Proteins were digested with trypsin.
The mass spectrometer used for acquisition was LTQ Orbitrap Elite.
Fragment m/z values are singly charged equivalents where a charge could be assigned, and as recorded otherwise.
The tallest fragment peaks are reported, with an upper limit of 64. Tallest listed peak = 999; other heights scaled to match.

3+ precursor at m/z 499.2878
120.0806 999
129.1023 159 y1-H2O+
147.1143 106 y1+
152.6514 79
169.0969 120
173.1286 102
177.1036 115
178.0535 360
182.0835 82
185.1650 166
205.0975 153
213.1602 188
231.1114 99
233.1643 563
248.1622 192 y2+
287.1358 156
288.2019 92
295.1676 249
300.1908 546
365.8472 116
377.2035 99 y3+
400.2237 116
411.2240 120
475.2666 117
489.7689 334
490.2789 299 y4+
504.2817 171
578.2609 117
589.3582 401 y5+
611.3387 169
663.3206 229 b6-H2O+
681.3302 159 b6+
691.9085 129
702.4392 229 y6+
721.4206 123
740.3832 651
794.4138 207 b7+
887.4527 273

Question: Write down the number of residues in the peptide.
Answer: 13 amino acid residues.

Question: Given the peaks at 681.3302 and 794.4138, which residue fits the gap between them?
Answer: The gap comes to 113.0836. The residue that fits is leucine or isoleucine (L/I), residue mass 113.0841.

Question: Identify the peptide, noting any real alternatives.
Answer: NERPPSLLVIETK
Certainty: almost certain, 99%

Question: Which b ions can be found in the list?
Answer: b6 and b7.

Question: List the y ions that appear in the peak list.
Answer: y1, y2, y3, y4, y5 and y6.

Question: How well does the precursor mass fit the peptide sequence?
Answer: Compared with the calculated m/z (499.2875), the error amounts to +0.7 ppm.